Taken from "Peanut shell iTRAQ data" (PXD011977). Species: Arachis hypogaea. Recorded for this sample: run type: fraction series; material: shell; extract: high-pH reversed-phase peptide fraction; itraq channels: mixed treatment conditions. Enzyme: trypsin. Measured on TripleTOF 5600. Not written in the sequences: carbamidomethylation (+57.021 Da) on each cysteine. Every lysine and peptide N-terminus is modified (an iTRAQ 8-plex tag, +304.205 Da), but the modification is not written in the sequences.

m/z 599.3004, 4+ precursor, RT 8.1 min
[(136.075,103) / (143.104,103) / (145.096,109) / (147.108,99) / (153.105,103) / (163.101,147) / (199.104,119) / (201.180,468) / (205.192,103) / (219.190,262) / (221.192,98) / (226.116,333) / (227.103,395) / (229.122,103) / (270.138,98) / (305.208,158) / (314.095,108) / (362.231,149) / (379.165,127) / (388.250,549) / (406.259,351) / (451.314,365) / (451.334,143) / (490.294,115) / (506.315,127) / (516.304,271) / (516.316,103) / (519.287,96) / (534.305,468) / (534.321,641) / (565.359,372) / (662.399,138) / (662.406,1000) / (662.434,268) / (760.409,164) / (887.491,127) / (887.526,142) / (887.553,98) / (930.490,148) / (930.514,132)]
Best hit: TQPESTVEDSEPQPNK
Match confidence: very likely, 90%
Also possible: none
Calculated monoisotopic mass: 2393.2172 Da
Precursor mass error: -18.6 ppm
Bonds covered: 7 of 15
Observed mass: 2393.172 Da
Residues the ladder does not order: P3-E4, S5-E11, P12-Q13
Peak assignments: y1 (451.314), y2 (565.359), y3 (662.406), y5 (887.526), b1 (406.259), b2 (534.321), b4 (760.409), b2-H2O (516.304), b6-H2O (930.490), a2 (506.315), tag ion (305.208)